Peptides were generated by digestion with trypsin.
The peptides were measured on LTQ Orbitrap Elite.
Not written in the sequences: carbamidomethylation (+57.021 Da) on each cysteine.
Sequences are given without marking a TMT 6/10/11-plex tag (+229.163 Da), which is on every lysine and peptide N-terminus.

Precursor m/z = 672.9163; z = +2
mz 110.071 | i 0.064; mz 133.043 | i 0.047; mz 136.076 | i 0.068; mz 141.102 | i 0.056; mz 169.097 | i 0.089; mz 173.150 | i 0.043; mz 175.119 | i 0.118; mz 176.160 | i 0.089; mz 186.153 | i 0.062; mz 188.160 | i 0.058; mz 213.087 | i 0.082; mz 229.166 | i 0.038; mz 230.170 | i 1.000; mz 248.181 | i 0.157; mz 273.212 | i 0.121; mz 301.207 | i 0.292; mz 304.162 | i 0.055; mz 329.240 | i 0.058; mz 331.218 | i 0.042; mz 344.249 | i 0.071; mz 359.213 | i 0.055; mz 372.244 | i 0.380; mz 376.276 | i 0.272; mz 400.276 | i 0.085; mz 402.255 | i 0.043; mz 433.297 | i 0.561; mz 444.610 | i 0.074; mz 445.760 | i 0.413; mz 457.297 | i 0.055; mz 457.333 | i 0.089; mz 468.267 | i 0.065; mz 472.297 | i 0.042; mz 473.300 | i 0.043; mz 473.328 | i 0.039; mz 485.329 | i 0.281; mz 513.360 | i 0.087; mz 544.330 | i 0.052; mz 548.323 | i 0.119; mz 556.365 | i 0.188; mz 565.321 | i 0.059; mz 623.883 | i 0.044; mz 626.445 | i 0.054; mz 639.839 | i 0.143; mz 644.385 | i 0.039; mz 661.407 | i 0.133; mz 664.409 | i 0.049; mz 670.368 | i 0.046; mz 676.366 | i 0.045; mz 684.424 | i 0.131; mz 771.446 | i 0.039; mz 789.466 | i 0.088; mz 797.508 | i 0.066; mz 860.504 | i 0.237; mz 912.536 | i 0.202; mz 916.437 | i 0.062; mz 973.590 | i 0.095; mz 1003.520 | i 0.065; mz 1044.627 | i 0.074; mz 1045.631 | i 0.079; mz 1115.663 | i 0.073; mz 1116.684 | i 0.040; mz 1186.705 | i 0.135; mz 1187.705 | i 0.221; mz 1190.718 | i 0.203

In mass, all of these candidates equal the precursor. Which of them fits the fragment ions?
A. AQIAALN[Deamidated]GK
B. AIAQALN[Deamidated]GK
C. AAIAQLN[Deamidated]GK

C; AAIAQLN[Deamidated]GK. Ion types: b and y; matched: 9 for A, 11 for B and 15 for C.

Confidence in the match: firm, 99%
Fragment ions: intact tag (230.170), a1 (273.212), b1 (301.207), a2 (344.249), b2 (372.244), y1 (376.276), y2 (433.297), a3 (457.333), b3 (485.329), y3 (548.323), b4 (556.365), y4-NH3 (644.385), y4 (661.407), prec-NH3 2+ (664.409), b5 (684.424), y5 (789.466), b6 (797.508), y6 (860.504), b7 (912.536), y7 (973.590), y8 (1044.627), y8 13C (1045.631)